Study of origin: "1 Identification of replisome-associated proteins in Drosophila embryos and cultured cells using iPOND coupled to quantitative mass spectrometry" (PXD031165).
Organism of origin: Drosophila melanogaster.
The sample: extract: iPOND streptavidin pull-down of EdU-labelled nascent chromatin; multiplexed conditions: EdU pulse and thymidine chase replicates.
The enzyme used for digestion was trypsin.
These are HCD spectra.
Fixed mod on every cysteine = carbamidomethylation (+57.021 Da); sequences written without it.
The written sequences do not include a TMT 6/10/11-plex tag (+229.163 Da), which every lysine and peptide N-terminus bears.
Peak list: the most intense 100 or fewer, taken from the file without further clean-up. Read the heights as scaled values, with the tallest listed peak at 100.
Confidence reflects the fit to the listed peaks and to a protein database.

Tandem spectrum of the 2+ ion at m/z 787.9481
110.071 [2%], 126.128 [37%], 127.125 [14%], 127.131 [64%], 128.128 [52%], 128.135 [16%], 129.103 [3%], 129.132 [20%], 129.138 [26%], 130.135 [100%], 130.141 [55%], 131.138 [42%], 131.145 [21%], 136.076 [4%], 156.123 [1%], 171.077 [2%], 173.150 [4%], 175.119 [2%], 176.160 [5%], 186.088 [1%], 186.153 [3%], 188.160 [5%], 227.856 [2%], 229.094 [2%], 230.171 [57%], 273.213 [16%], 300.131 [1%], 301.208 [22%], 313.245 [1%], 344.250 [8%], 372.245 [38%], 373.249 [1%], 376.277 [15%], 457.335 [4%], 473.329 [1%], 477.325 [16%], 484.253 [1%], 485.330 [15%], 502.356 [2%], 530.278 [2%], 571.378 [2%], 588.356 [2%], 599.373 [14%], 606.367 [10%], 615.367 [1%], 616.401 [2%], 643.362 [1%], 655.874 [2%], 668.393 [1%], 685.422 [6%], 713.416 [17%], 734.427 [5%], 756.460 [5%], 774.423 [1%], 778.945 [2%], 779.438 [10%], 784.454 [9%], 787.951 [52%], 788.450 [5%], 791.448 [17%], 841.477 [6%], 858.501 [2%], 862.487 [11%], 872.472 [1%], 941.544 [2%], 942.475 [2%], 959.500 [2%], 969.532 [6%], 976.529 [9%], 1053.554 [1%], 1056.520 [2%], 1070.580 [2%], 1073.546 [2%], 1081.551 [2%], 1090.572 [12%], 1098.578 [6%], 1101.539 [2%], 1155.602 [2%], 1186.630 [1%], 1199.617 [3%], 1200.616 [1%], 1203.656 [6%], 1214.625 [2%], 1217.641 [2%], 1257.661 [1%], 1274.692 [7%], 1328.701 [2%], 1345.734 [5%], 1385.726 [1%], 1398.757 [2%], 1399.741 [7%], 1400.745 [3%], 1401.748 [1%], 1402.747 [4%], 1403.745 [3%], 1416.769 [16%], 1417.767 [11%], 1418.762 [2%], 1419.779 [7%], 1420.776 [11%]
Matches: {"AALNNAGQETK": "99%"}
PTMs: only the fixed ones | Calculated monoisotopic mass: 1573.8830 Da | Error: -0.8 ppm | Bond coverage: 10 of 10 | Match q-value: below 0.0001 | Protein's organism: Drosophila melanogaster | Measured neutral mass: 1573.882 Da | Residues the ladder does not order: none
What each peak is:
130.14 reporter ion
127.13 reporter ion
230.17 intact tag
130.14 reporter ion
128.13 reporter ion
787.95 p²⁺
131.14 reporter ion
372.25 b2
126.13 reporter ion
129.14 reporter ion
301.21 b1
131.15 reporter ion
129.13 reporter ion
791.45 y5
713.42 b5
477.33 y2
128.14 reporter ion
273.21 a1
485.33 b3
376.28 y1
599.37 b4
127.13 reporter ion
1090.57 y8
862.49 y6
606.37 y3
779.44 p-NH3²⁺
976.53 y7
784.45 b6
344.25 a2
1274.69 y10
1098.58 b9
969.53 b8
685.42 a5
1203.66 y9
841.48 b7
788.45 p²⁺ M+1
734.43 y4
756.46 a6
457.34 a3
1199.62 b10
778.95 p-H2O²⁺
1073.55 y8-NH3
571.38 a4
941.54 a8
588.36 y3-H2O
1081.55 b9-NH3
1070.58 a9
229.09 internal NN
959.50 y7-NH3
1200.62 b10 M+1
1257.66 y10-NH3
774.42 y5-NH3
1186.63 y9-NH3
373.25 b2 M+1
300.13 internal NNA
186.09 internal NA